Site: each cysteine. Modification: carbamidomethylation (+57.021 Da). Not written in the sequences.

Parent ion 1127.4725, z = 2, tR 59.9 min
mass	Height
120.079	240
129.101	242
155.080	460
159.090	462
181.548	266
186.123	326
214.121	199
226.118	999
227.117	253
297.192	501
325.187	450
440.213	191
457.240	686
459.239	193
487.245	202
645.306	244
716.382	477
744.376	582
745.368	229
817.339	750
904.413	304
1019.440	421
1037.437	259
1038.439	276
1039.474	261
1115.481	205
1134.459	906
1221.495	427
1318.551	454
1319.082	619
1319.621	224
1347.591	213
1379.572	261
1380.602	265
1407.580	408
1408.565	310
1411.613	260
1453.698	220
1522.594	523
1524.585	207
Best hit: RGSWGTVCDDSWDTNDANVV
Certainty: 0.90
Formula: C93H136N28O36S; Calculated monoisotopic mass: 2252.9393 Da; Cleavages seen: 9 of 19; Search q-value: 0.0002; Protein: Scavenger receptor cysteine-rich domain-containing protein DMBT1 (DMBT1, Q9UGM3); Protein's organism: Homo sapiens; Precursor neutral mass: 2252.930 Da; Stretches of unproven order: R1-W4, G5-T6, T14-V20
Fragment annotation: {"b10": 1134.459, "b7": 744.376, "b13": 1522.594, "a7": 716.382, "immonium W": 159.090, "b11": 1221.495, "b9": 1019.440, "b12": 1407.580, "b8": 904.413, "a12": 1379.572, "b6": 645.306, "b4": 487.245}

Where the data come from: The analysed material came from Homo sapiens. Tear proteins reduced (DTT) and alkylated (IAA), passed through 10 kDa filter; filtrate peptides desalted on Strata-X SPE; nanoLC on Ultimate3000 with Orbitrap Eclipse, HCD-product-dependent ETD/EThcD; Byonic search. Recorded for this sample: material: tear fluid; extract: endogenous peptides (10 kDa filtrate). Enzyme: none (no digestion step). Spectra were acquired by HCD fragmentation; the instrument was Orbitrap Eclipse.